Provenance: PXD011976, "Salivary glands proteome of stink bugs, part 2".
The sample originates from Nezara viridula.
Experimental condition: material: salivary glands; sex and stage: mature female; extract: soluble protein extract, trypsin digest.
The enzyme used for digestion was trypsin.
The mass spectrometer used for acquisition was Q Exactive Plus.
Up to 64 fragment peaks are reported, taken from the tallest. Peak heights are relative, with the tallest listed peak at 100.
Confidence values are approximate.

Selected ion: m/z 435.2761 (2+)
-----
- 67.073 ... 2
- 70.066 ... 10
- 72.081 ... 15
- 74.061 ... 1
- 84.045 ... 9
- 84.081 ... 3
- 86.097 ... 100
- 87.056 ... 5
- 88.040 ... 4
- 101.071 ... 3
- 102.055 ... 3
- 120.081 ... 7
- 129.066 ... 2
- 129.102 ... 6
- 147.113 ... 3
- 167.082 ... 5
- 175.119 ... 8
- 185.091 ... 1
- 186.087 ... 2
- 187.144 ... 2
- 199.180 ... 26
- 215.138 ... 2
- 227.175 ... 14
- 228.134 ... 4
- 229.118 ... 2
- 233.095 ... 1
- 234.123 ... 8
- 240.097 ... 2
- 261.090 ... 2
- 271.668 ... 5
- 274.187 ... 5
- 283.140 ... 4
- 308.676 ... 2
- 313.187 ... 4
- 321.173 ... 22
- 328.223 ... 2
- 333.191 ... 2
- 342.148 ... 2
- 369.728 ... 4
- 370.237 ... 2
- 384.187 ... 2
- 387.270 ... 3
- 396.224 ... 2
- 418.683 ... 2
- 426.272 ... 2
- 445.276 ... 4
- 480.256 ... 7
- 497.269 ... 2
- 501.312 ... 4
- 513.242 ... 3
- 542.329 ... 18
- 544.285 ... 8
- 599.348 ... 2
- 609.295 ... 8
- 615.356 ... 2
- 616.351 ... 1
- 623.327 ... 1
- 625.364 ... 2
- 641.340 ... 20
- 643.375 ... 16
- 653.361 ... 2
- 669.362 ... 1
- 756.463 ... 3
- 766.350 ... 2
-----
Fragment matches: imm L/I 86.097, a2 199.180, y5 542.329, y6 643.375, b2 227.175, imm P 70.066, imm Q-NH3 84.045, y1-H2O 129.102, y5^2 271.668, y7-H2O^2 369.728, int(PGQ) 283.140, y6-H2O^2 313.187, y4 445.276, y1 147.113, imm Q 101.071, imm K-NH3 84.081, y7 756.463, int(LT) 215.138, int(GQ) 186.087, int(PGQL) 396.224, b3 328.223, precursor-H2O^2 426.272, y6-H2O 625.364, int(LT-CO) 187.144, int(TPGQ) 384.187, imm T 74.061
ID: ILTPGQLK - near certain
Mods: none; Calculated monoisotopic mass: 868.5382 Da; Mass error: -0.6 ppm; Matched intensity: 59%; Cleavages seen: 5 of 7; Protein's organism: Nezara viridula; Order not fixed by the main ion series: G5-L7